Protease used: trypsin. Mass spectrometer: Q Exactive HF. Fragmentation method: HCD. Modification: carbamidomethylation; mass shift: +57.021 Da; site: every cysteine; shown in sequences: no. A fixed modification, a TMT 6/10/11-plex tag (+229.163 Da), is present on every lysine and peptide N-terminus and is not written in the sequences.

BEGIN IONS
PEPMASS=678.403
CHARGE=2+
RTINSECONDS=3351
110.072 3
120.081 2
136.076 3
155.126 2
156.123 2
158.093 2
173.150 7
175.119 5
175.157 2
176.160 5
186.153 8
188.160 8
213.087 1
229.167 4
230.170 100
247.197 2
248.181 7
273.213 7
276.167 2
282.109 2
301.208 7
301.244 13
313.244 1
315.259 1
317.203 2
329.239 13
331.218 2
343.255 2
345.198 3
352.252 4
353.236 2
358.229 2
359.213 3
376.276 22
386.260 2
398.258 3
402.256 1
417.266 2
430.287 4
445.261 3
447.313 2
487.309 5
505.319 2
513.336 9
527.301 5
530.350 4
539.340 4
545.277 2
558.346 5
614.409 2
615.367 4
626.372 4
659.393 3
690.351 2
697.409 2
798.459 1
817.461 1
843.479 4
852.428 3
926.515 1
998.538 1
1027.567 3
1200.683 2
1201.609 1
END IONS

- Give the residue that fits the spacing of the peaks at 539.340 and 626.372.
  The peaks are 87.032 apart, matching serine (S) with residue mass 87.032.

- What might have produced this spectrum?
  VTGATASYK - 99%

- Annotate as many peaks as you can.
  376.276 (y1 +K) | 539.340 (y2 +Y) | 626.372 (y3 +S) | 697.409 (y4 +A) | 798.459 (y5 +T) | 926.515 (y7 +GA) | 1027.567 (y8 +T) | 329.239 (b1 +V) | 430.287 (b2 +T) | 487.309 (b3 +G) | 558.346 (b4 +A) | 659.393 (b5 +T) | 817.461 (b7 +AS) | 301.244 (a1) | 530.350 (a4) | 136.076 (imm(Y)) | 230.170 (whole tag)

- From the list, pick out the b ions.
  b1, b2, b3, b4, b5 and b7.

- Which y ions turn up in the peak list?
  y1, y2, y3, y4, y5, y7 and y8.

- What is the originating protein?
  Uncharacterized protein (EHUX00137_LOCUS48566, R1DB74), residues 175 to 183.